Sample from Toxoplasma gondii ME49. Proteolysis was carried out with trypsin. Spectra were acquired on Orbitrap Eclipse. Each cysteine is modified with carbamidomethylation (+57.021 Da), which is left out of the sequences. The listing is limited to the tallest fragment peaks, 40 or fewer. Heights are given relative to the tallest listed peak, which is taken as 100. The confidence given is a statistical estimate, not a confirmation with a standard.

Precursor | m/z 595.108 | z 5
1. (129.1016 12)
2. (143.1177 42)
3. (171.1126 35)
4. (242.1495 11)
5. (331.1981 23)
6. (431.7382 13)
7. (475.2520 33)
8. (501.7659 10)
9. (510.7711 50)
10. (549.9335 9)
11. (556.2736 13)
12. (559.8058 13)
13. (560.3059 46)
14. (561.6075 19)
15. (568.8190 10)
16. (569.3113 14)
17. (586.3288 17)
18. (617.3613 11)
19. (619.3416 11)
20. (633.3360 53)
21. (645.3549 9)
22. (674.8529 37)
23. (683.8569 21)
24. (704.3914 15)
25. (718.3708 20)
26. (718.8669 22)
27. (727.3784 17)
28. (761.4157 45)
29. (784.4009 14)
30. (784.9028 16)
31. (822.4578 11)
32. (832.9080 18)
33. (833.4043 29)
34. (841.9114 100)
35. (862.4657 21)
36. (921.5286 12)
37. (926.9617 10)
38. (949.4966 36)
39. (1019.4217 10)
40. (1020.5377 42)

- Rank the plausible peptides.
  KVSRDVHVGSAETSNDVAVASTGSGTKPSK
How sure: confident, 99%

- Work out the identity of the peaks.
  331.1981 y3 +PSK | 617.3613 y6 +GTK | 704.3914 y7 +S | 761.4157 y8 +G | 862.4657 y9 +T | 431.7382 y9 2+ | 949.4966 y10 +S | 475.2520 y10 2+ | 1020.5377 y11 +A | 510.7711 y11 2+ | 560.3059 y12 2+ +V | 645.3549 y14 2+ +VA | 586.3288 b5 | 822.4578 b7 +VH | 921.5286 b8 +V | 568.8190 b11 2+ +GSA | 633.3360 b12 2+ +E | 683.8569 b13 2+ +T | 727.3784 b14 2+ +S | 784.4009 b15 2+ +N | 841.9114 b16 2+ +D | 561.6075 b16 3+ | 926.9617 b18 2+ +VA | 129.1016 y1-H2O | 501.7659 y11-H2O 2+ | 569.3113 b5-NH3 | 559.8058 b11-H2O 2+ | 674.8529 b13-H2O 2+ | 718.3708 b14-H2O 2+ | 718.8669 b14-NH3 2+ | 832.9080 b16-H2O 2+ | 833.4043 b16-NH3 2+ | 143.1177 internal VA-CO | 171.1126 internal VA | 242.1495 internal AVA | 784.9028 b15 2+ iso1

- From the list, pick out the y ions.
  y3, y6, y7, y8, y9, y10, y11, y12 and y14.

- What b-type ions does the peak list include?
  b5, b7, b8, b11, b12, b13, b14, b15, b16 and b18.

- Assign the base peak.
  The peak at m/z 841.9114 belongs to b16 2+, i.e. the first 16 residues (KVSRDVHVGSAETSND), charge 2+.